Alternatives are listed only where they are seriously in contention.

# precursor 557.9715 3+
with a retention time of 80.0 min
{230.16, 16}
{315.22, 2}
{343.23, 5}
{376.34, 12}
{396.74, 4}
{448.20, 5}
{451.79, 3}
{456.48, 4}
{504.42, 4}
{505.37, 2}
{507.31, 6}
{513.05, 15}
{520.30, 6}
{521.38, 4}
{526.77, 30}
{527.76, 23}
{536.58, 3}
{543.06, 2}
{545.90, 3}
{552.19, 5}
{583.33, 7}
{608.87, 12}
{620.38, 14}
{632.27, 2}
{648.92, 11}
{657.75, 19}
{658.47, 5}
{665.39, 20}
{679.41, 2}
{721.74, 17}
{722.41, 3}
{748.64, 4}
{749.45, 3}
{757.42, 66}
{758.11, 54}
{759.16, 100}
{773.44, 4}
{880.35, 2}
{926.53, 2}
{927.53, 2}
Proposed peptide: not identified
Precursor neutral mass: 1670.893 Da

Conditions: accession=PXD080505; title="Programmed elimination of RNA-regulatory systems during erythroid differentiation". The study's record names Homo sapiens and Mus musculus. Recorded for this sample: material: sorted blood reticulocytes; method: TMT multiplexed, SPS-MS3 with FAIMS; fraction: BPRP fraction 05. Proteins were subjected to digestion with trypsin. Dissociation method: CID. Expect fragment mass errors of up to 0.5 m/z.